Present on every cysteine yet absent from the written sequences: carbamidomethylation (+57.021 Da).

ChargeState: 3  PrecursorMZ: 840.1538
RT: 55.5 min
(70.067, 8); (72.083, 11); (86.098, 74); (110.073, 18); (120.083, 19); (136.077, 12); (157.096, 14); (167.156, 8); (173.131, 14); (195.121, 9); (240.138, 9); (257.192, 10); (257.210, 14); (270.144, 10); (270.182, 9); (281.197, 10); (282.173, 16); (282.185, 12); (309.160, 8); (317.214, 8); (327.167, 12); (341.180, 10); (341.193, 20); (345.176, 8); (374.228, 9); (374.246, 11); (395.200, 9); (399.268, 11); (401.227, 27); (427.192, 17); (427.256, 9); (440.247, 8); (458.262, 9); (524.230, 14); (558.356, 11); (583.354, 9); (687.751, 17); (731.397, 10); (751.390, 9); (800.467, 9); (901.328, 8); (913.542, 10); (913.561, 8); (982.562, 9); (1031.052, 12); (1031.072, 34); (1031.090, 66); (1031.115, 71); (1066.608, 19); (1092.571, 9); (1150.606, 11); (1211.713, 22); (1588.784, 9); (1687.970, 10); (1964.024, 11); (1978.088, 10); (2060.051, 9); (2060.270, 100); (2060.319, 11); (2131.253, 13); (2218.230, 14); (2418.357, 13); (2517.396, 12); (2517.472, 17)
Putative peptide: VSLSAPPAEEVKVGLQILEALNLK [90%]
Modifications: none
Calculated mass: 2517.4418 Da
Precursor mass error: -0.9 ppm
Backbone bonds with an ion: 7 of 23
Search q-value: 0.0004
Species: Streptomyces globisporus
Precursor neutral mass: 2517.440 Da
What each peak is: imm L/I at 86.10 | y19 2+ at 1031.09 | y11 at 1211.71 | y20 2+ at 1066.61 | b3-H2O at 282.17 | int PPAEE at 524.23 | y5 at 558.36 | y7 at 800.47 | y18 2+ at 982.56 | b5 at 458.26 | b5-H2O at 440.25 | y8 at 913.56

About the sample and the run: Species of origin: Streptomyces globisporus. Experimental condition: material: mycelium; setting: rhizosphere isolate of wild medicinal plants; medium: ISP-4 broth; time: 3 days growth; extract: intracellular proteins, tryptic digest. Proteins were digested with trypsin. The data come from TripleTOF 5600.